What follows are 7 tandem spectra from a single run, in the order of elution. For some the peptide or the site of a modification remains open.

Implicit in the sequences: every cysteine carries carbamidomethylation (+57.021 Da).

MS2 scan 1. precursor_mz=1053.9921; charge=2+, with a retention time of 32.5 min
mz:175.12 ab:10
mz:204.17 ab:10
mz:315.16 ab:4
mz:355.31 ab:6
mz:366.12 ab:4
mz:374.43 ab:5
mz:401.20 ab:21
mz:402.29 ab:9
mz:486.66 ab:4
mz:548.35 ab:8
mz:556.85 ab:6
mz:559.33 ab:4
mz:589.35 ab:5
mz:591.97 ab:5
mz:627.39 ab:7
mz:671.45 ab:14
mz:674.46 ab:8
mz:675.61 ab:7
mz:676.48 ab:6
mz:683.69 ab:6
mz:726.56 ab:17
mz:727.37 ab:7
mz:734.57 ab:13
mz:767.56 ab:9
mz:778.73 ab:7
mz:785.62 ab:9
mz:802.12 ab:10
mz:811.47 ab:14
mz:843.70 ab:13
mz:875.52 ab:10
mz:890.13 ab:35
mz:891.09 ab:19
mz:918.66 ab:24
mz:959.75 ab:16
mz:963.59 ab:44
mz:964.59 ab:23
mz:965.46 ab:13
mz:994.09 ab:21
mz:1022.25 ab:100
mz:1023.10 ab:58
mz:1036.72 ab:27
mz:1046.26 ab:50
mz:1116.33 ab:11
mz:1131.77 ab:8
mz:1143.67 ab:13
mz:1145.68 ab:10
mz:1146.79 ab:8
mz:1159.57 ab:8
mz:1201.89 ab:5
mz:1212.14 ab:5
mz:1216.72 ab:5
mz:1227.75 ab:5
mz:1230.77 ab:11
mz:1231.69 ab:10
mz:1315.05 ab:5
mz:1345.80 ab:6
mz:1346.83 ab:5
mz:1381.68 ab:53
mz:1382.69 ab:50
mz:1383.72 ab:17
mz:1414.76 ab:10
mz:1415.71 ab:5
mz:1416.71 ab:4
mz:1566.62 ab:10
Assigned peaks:
- 175.12: y1 +R
- 401.20: y3 +PE
- 548.35: y4 +F
- 918.66: y8
- 1131.77: y10 +NV
- 1230.77: y11 +V
- 1345.80: y12 +D
- 959.75: y17^2+
- 1414.76: b13-NH3
- 734.57: a6
- 1231.69: y11 M+1
- 1346.83: y12 M+1
- 1415.71: b13-NH3 M+1
Sequence: (ac)-M(ox)EGKEEDVNVGANKFPER (prob. 90%)
Modifications: acetylation on the N-terminus and oxidation on M1; Theoretical neutral mass: 2105.9688 Da; Precursor error: +0.4 ppm; Share of listed intensity explained: 15%; Species: Arabidopsis thaliana; Measured neutral mass: 2105.970 Da

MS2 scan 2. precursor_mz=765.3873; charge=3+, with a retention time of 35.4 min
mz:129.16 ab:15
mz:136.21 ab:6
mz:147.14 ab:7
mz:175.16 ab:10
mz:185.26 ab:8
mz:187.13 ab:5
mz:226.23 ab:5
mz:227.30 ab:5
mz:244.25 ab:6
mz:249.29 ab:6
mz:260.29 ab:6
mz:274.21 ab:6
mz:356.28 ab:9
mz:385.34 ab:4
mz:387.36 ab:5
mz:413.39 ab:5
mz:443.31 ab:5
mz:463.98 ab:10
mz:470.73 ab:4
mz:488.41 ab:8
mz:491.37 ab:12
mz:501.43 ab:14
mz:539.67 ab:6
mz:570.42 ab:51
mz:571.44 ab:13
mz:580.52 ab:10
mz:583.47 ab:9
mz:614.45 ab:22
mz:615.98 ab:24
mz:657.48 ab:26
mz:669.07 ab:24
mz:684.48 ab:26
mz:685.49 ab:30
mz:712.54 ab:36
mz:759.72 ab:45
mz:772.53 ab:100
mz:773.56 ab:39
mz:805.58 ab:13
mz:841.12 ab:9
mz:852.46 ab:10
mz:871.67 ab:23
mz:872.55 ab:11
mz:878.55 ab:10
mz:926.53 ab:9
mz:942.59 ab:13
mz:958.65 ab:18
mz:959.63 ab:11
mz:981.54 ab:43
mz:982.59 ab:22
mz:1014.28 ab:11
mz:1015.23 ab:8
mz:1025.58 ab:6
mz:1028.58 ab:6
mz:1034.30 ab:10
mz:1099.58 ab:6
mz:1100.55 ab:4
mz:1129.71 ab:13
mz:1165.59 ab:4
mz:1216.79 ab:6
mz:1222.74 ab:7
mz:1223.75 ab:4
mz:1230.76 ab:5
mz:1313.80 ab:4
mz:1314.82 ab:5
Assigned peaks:
- 175.16: y1 +R
- 274.21: y2 +V
- 387.36: y3 +L
- 501.43: y4 +N
- 614.45: y5 +I
- 685.49: y6 +A
- 772.53: y7 +S
- 871.67: y8 +V
- 958.65: y9 +S
- 1129.71: y11 +GN
- 1216.79: y12 +S
- 1313.80: y13 +P
- 657.48: y13^2+
- 1034.30: y20^2+
- 852.46: b8
- 981.54: b9 +E
- 491.37: b9^2+
- 1165.59: b11 +PS
- 583.47: b11^2+
- 1222.74: b12 +G
- 669.07: b13^2+ +N
- 712.54: b14^2+ +S
- 805.58: b16^2+ +VS
- 841.12: b17^2+ +A
- 759.72: precursor-H2O^3+
- 773.56: y7 M+1
- 872.55: y8 M+1
- 959.63: y9 M+1
- 982.59: b9 M+1
- 1223.75: b12 M+1
Sequence: VKEDHDGAEPSGNSVSAINLVR (prob. 99%)
Modifications: none; Theoretical neutral mass: 2293.1299 Da; Precursor error: +4.5 ppm; Share of listed intensity explained: 64%; Measured neutral mass: 2293.140 Da

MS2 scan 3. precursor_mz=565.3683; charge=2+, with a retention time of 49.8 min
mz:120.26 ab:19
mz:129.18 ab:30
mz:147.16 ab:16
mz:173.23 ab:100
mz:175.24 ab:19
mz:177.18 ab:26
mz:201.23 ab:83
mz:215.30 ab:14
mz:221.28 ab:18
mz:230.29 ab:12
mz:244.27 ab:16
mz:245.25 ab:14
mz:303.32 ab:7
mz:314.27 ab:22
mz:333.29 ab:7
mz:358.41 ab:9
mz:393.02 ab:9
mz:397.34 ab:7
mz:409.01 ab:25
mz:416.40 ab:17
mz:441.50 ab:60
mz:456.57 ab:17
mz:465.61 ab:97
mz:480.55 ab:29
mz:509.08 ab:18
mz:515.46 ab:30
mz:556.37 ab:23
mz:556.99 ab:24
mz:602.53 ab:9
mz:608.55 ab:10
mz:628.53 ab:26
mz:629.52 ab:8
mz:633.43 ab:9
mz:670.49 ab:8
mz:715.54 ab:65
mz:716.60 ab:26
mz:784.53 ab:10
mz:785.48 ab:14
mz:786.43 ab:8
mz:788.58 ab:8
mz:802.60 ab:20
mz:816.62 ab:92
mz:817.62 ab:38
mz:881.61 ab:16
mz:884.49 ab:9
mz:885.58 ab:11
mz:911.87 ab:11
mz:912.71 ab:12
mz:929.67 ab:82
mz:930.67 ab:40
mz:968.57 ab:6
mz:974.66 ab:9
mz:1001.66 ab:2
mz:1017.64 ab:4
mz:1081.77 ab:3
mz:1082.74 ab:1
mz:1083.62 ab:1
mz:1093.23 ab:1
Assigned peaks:
- 175.24: y1 +R
- 303.32: y2 +K
- 416.40: y3 +L
- 515.46: y4 +V
- 628.53: y5 +I
- 715.54: y6 +S
- 358.41: y6^2+
- 816.62: y7 +T
- 409.01: y7^2+
- 929.67: y8 +L
- 465.61: y8^2+
- 201.23: b2 +SI
- 314.27: b3 +L
- 912.71: y8-NH3
- 456.57: y8-H2O^2+
- 397.34: b4-H2O
- 173.23: a2
- 556.37: precursor-H2O^2+
- 629.52: y5 M+1
- 716.60: y6 M+1
- 817.62: y7 M+1
- 930.67: y8 M+1
Sequence: SILTSIVLKR (prob. 99%)
Modifications: none; Theoretical neutral mass: 1128.7230 Da; Precursor error: -0.9 ppm; Share of listed intensity explained: 64%; Species: Arabidopsis thaliana; Measured neutral mass: 1128.722 Da

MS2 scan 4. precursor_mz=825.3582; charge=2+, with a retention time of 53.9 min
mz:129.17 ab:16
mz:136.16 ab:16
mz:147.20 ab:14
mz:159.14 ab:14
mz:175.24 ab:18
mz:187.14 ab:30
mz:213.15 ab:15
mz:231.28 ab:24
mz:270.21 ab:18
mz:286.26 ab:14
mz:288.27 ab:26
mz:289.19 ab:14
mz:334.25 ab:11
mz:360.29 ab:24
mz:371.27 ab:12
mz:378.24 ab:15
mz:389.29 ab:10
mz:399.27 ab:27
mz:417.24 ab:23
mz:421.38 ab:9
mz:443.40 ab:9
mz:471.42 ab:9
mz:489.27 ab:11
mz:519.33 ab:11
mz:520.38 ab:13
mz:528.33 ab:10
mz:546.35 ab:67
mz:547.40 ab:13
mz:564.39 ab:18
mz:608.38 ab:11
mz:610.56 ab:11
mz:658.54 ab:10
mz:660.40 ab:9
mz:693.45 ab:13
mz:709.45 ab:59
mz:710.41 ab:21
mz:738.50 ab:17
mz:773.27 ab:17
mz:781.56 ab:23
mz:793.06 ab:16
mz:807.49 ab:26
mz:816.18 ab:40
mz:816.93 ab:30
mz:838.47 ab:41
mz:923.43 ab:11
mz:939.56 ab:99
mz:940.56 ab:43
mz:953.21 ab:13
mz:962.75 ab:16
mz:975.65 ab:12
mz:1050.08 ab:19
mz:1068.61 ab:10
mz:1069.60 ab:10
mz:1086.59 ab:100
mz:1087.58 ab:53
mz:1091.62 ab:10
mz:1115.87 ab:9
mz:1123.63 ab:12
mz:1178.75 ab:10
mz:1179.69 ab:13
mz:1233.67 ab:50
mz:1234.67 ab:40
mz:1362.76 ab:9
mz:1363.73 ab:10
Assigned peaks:
- 175.24: y1 +R
- 360.29: y3 +AN
- 489.27: y4 +E
- 546.35: y5 +G
- 709.45: y6 +Y
- 838.47: y7 +E
- 939.56: y8 +T
- 1086.59: y9 +F
- 1233.67: y10 +F
- 1362.76: y11 +E
- 187.14: b2 +GE
- 288.27: b3 +T
- 417.24: b4 +E
- 564.39: b5 +F
- 528.33: y5-H2O
- 1068.61: y9-H2O
- 1069.60: y9-NH3
- 270.21: b3-H2O
- 399.27: b4-H2O
- 693.45: b6-H2O
- 923.43: b8-H2O
- 159.14: a2
- 389.29: a4
- 816.18: precursor-H2O^2+
- 136.16: immonium Y
- 547.40: y5 M+1
- 710.41: y6 M+1
- 940.56: y8 M+1
- 1087.58: y9 M+1
- 1234.67: y10 M+1
Sequence: GETEFFTEYGEANR (prob. 99%)
Modifications: none; Theoretical neutral mass: 1648.7005 Da; Precursor error: +0.8 ppm; Share of listed intensity explained: 66%; Measured neutral mass: 1648.702 Da

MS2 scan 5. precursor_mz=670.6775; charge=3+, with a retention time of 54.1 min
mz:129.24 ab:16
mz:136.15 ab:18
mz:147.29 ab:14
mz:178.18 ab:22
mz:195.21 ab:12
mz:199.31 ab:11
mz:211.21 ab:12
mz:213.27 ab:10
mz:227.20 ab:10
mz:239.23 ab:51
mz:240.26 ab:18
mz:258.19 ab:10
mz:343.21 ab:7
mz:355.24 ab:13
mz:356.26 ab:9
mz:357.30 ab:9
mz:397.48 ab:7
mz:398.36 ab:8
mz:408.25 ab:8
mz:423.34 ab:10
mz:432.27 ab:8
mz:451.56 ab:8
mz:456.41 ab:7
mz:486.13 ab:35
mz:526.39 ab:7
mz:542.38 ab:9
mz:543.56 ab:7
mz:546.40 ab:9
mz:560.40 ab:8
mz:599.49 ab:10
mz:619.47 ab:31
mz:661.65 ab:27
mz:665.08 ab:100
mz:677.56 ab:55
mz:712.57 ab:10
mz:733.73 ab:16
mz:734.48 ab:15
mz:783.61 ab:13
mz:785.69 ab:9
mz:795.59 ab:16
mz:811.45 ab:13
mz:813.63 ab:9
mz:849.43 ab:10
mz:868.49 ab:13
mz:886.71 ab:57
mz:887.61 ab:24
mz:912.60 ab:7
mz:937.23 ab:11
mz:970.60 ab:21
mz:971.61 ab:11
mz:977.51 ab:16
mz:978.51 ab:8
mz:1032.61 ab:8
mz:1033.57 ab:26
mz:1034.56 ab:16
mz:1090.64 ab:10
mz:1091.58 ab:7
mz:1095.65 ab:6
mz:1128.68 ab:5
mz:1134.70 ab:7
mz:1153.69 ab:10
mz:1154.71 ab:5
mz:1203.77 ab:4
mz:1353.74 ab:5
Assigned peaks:
- 147.29: y1 +K
- 423.34: y3 +FE
- 619.47: y5 +PV
- 734.48: y6 +D
- 432.27: y7^2+ +E
- 977.51: y8 +N
- 1090.64: y9 +L
- 1203.77: y10 +L
- 886.71: y15^2+
- 937.23: y16^2+ +T
- 239.23: b2 +HT
- 1033.57: b9
- 129.24: y1-H2O
- 258.19: y2-H2O
- 785.69: b14-H2O^2+
- 211.21: a2
- 665.08: precursor-H2O^3+
- 978.51: y8 M+1
- 1034.56: b9 M+1
- 1091.58: y9 M+1
Sequence: HTPEVDKLLNEDPVFEK (prob. 50%); else HTPEVDKILNEDPVFEK (prob. 50%)
Mass alone cannot separate the I and L versions.
Measured neutral mass: 2009.011 Da

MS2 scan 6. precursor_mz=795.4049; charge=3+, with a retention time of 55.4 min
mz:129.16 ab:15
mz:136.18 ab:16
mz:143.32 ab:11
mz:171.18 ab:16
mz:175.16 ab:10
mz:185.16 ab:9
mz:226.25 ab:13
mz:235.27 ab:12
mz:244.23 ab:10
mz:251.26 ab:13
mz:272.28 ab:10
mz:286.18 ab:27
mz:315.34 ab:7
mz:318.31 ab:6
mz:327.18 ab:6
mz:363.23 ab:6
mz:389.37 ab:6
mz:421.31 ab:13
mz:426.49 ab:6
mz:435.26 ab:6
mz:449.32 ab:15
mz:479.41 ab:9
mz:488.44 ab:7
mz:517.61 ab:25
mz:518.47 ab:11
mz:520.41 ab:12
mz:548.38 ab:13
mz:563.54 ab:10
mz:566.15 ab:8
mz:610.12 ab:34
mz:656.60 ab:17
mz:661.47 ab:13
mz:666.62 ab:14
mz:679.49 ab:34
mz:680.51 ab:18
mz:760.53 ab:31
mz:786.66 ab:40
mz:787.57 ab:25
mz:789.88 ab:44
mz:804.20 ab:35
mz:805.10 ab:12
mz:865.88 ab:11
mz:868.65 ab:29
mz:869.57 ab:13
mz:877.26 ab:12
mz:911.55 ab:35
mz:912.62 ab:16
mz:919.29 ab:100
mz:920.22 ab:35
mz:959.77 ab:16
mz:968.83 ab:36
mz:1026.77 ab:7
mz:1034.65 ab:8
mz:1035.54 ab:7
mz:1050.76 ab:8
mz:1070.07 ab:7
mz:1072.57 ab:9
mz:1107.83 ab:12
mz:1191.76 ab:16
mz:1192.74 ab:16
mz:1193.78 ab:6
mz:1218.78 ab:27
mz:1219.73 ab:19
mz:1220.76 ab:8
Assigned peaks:
- 175.16: y1 +R
- 272.28: y2 +P
- 656.60: y6
- 1034.65: y9 +SYK
- 1218.78: y11 +PS
- 610.12: y11^2+
- 666.62: y12^2+ +L
- 760.53: y14^2+ +ST
- 804.20: y15^2+ +S
- 868.65: y16^2+ +E
- 919.29: y17^2+ +T
- 968.83: y18^2+ +V
- 1107.83: y20^2+ +DY
- 171.18: b2 +GL
- 286.18: b3 +D
- 449.32: b4 +Y
- 548.38: b5 +V
- 959.77: y18-H2O^2+
- 143.32: a2
- 421.31: a4
- 520.41: a5
- 789.88: precursor-H2O^3+
- 136.18: immonium Y
- 1219.73: y11 M+1
Sequence: GLDYVTESSTLPSSYKPTSVPR (prob. 99%)
Modifications: none; Theoretical neutral mass: 2383.1907 Da; Precursor error: +0.9 ppm; Share of listed intensity explained: 51%; Measured neutral mass: 2383.193 Da

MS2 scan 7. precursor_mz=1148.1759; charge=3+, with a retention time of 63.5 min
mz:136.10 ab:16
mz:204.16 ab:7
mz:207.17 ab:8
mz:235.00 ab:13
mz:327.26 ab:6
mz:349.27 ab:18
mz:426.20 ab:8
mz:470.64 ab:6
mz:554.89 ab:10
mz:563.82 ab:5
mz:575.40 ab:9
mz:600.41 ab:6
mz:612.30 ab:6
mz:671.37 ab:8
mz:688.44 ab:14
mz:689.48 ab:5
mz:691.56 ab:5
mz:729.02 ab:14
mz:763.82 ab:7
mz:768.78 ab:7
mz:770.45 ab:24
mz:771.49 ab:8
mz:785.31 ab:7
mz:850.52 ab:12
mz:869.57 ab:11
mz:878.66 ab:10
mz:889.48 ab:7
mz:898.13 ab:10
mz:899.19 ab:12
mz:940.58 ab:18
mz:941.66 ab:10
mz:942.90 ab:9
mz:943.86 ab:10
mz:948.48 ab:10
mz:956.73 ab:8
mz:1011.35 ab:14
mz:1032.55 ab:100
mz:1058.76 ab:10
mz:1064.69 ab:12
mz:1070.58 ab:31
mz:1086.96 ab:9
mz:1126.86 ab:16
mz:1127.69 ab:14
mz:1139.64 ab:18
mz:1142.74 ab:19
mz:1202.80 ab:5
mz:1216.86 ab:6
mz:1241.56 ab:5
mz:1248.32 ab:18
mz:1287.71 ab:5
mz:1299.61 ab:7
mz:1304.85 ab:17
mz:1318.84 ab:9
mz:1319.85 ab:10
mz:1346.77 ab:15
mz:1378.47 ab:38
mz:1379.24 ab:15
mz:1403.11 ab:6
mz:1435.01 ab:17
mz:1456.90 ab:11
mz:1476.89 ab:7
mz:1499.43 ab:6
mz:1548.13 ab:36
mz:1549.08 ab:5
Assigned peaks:
- 426.20: y3 +HNR
- 612.30: y5 +AD
- 770.45: y7 +GT
- 869.57: y8 +V
- 940.58: y9 +A
- 1126.86: y11 +SV
- 563.82: y11^2+
- 1241.56: y12 +D
- 1456.90: y15 +GAS
- 729.02: y15^2+
- 1248.32: y24^2+
- 1304.85: y25^2+ +I
- 1378.47: y26^2+ +M(ox)
- 1435.01: y27^2+ +I
- 1499.43: y28^2+ +E
- 1548.13: y29^2+ +P
- 1032.55: y29^3+
- 1070.58: y30^3+ +N
- 349.27: b3 +YAN
- 575.40: b5 +PE
- 688.44: b6 +I
- 948.48: b8 +M(ox)I
- 1202.80: b22^2+
- 1287.71: b24^2+ +VA
- 671.37: b6-NH3
- 207.17: a2
- 136.10: immonium Y
- 689.48: b6 M+1
- 771.49: y7 M+1
- 941.66: y9 M+1
- 1127.69: y11 M+1
Sequence: YANPEIM(ox)IM(ox)ENGYGEELGASDSVAVGTADHNR (prob. 99%)
Modifications: oxidation on M7 and oxidation on M9; Theoretical neutral mass: 3441.5089 Da; Precursor error: -0.9 ppm; Share of listed intensity explained: 62%; Measured neutral mass: 3441.506 Da

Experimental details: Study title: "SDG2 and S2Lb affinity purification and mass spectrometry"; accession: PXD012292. The origin of the sample is Arabidopsis thaliana. The sample: material: seedlings; time: 10 days old. Proteins were proteolysed with trypsin. Instrument of acquisition: Orbitrap Fusion. Low-resolution MS/MS; allow 0.5 m/z on fragment masses.